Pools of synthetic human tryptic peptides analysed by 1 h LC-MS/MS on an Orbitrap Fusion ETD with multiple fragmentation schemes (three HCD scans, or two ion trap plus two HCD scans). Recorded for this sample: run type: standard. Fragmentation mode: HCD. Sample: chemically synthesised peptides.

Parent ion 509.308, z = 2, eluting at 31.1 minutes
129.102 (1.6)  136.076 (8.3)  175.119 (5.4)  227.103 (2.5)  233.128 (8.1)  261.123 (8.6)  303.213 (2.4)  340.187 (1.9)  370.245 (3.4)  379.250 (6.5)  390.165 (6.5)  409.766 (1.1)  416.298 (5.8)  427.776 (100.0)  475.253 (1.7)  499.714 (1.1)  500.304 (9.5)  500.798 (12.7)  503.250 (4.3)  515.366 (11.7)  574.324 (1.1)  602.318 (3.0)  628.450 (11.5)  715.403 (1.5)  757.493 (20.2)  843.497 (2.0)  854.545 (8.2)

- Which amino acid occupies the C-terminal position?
  R, arginine.

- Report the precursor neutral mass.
  1016.601 Da = 2 × (m/z − 1.00728).

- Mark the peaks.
  immonium Y = 136.08, y1 = 175.12, int. PE = 227.10, a2 = 233.13, b2 = 261.12, y2 = 303.21, int. PEL = 340.19, y6-H2O²⁺ = 370.25, y6²⁺ = 379.25, b3 = 390.17, y3 = 416.30, y7²⁺ = 427.78, a4 = 475.25, prec-H2O²⁺ = 500.30, prec-NH3²⁺ = 500.80, b4 = 503.25, y4 = 515.37, a5 = 574.32, b5 = 602.32, y5 = 628.45, b6 = 715.40, y6 = 757.49, b7 = 843.50, y7 = 854.55

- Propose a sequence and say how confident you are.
  YPELVLKR
Match probability: 0.99

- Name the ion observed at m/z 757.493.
  The peak at m/z 757.493 is the ion y6, which here means the last 6 residues (ELVLKR), charge 1+.

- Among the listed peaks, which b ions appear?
  b2, b3, b4, b5, b6 and b7.

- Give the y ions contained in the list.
  y1, y2, y3, y4, y5, y6 and y7.